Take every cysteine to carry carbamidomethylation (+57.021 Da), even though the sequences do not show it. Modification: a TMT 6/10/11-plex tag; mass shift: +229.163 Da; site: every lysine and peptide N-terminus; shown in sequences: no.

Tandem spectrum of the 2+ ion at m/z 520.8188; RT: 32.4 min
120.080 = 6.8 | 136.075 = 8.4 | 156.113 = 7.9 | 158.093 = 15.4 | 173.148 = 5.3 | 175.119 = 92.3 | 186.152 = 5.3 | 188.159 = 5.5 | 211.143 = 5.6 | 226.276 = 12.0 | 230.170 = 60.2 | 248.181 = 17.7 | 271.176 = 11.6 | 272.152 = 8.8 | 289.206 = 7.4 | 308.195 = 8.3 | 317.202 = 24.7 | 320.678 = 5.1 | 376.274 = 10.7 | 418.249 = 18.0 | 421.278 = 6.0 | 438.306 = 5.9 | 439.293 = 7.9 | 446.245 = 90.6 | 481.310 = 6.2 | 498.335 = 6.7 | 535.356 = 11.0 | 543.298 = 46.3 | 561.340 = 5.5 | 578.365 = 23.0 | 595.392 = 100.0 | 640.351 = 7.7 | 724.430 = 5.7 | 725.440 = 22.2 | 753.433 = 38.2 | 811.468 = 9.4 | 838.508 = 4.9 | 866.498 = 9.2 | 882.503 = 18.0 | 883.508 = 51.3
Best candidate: SEPPLLR
Confidence: 99%
Elemental formula: C44[13C]4H82N11[15N]O13
Calculated mass: 1039.6229 Da
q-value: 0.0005
Neutral mass: 1039.623 Da
Order not shown by the fragments: none
Annotated peaks:
| m/z | ion |
|---|---|
| 158.093 | y1-NH3 |
| 175.119 | y1 |
| 211.143 | internal-PL |
| 230.170 | intact tag |
| 271.176 | y2-NH3 |
| 289.206 | a1 |
| 308.195 | internal-PPL |
| 317.202 | b1 |
| 418.249 | a2 |
| 421.278 | internal-PPLL |
| 446.245 | b2 |
| 481.310 | y4-NH3 |
| 498.335 | y4 |
| 543.298 | b3 |
| 578.365 | y5-NH3 |
| 595.392 | y5 |
| 640.351 | b4 |
| 724.430 | y6 |
| 725.440 | a5 |
| 753.433 | b5 |

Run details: The analysed material came from Homo sapiens. Recorded for this sample: strain: SaOS-2; material: osteosarcoma cells; tmt mix: MST4 overexpression and empty vector control, three replicates each. The sample was digested using trypsin. The measurements used Orbitrap Fusion as the mass spectrometer and HCD for fragmentation.